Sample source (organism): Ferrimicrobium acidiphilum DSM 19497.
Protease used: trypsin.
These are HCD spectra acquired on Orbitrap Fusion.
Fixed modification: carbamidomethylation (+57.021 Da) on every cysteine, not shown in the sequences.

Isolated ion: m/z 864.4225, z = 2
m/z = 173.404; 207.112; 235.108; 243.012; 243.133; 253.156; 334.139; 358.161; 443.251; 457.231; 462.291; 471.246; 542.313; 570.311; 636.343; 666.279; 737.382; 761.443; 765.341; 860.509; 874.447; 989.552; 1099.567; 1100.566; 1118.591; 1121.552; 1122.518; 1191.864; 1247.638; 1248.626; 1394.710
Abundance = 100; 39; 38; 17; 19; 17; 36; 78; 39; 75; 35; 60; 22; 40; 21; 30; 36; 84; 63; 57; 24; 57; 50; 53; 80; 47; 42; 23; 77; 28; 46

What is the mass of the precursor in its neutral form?
Result 1726.830 Da; calc: (m/z − 1.00728) × 2.

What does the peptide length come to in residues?
15 residues long.

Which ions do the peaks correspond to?
462.291 (y4) | 761.443 (y7 +GLE) | 860.509 (y8 +V) | 989.552 (y9 +E) | 1118.591 (y10 +E) | 1247.638 (y11 +E) | 1394.710 (y12 +F) | 334.139 (b3 +ADF) | 1100.566 (y10-H2O) | 358.161 (int. EEV)

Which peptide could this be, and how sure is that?
ADFFEEEVGLETTLK
P(correct): 99%

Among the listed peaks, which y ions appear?
y4, y7, y8, y9, y10, y11 and y12.

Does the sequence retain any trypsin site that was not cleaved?
Count: 0.

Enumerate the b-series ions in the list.
b3.